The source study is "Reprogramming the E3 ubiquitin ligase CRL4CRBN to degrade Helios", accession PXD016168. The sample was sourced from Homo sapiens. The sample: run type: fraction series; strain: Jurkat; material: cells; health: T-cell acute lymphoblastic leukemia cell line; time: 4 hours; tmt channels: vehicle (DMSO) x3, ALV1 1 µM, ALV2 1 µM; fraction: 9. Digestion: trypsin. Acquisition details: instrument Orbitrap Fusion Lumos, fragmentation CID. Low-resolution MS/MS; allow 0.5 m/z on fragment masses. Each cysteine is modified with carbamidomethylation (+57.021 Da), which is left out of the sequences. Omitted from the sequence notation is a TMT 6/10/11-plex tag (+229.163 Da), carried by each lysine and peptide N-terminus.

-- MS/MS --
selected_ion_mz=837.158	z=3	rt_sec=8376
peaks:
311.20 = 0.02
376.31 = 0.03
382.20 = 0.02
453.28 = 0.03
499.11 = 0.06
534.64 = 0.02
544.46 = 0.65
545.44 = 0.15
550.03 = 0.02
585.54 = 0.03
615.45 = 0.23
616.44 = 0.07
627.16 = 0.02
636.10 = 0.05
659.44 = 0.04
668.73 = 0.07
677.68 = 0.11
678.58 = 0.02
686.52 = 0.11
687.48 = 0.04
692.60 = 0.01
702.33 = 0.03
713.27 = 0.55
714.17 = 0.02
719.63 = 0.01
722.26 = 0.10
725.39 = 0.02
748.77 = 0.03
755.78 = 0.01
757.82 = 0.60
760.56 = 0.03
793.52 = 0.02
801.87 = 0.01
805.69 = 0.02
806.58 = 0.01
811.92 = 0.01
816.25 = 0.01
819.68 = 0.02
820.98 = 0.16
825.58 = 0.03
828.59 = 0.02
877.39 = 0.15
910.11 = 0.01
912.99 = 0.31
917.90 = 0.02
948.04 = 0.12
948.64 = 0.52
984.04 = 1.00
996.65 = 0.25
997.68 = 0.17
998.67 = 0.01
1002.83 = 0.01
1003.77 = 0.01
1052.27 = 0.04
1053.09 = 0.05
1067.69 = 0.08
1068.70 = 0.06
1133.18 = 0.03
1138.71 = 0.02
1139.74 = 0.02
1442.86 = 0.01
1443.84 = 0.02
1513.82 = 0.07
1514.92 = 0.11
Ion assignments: 376.31 (y1+) | 544.46 (y3+) | 545.44 (y3+ 13C) | 615.45 (y4+) | 616.44 (y4+ 13C) | 627.16 (b12-H2O++) | 636.10 (b12++) | 677.68 (b13-H2O++) | 686.52 (y5+) | 687.48 (y5+ 13C) | 713.27 (b14-H2O++) | 722.26 (b14++) | 757.82 (b15++) | 760.56 (b6+) | 828.59 (y7+) | 877.39 (b18++) | 912.99 (b19++) | 948.04 (b20++) | 984.04 (b21++) | 996.65 (y9+) | 997.68 (y9+ 13C) | 1067.69 (y10+) | 1068.70 (y10+ 13C) | 1138.71 (y11+) | 1442.86 (b14+) | 1513.82 (b15+)
Possible sequences:
  AFVAAAPVAAATTAAPAAAAAPAK	0.90
Molecular formula: C109[13C]8H191N27[15N]2O31 | Monoisotopic mass: 2508.4470 Da | Intensity explained: 75% | Cleavages seen: 11 of 23 | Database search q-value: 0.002 | Observed mass: 2508.452 Da | Order taken from the database: A1-A6, P7-T12, P16-A17, P22-A23